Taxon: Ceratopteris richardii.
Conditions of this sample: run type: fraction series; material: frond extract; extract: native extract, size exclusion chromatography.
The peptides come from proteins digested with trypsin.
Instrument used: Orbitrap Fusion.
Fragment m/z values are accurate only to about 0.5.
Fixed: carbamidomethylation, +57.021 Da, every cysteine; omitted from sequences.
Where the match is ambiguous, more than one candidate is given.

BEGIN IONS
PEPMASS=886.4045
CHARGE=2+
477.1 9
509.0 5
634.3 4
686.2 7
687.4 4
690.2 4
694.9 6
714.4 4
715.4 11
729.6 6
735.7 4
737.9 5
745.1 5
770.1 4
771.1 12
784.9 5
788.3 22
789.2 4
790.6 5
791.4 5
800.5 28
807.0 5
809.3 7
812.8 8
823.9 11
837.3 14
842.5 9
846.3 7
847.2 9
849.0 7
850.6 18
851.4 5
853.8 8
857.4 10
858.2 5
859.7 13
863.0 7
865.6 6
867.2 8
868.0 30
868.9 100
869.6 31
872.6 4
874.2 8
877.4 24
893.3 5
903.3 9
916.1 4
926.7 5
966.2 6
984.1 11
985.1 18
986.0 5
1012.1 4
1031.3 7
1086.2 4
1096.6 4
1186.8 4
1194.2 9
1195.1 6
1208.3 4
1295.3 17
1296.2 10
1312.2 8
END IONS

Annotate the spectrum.
y5	477.1
y8 +PVD	788.3
y9 +D	903.3
y10 +K	1031.3
y11 +Y	1194.2
y13²⁺ +FE	735.7
y14²⁺ +E	800.5
b7	868.9
b8 +D	984.1
b11 +PVD	1295.3
b8-H2O	966.2
precursor-H2O²⁺	877.4
y8 isotope	789.2
y11 isotope	1195.1
b11 isotope	1296.2

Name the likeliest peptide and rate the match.
GDEFEYKDPVDGSVSK
Confidence in the match: 99%

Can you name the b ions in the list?
b7, b8 and b11.

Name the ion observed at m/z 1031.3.
The peak at m/z 1031.3 belongs to y10, i.e. the last 10 residues (KDPVDGSVSK), charge 1+.

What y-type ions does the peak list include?
y5, y8, y9, y10, y11, y13 and y14.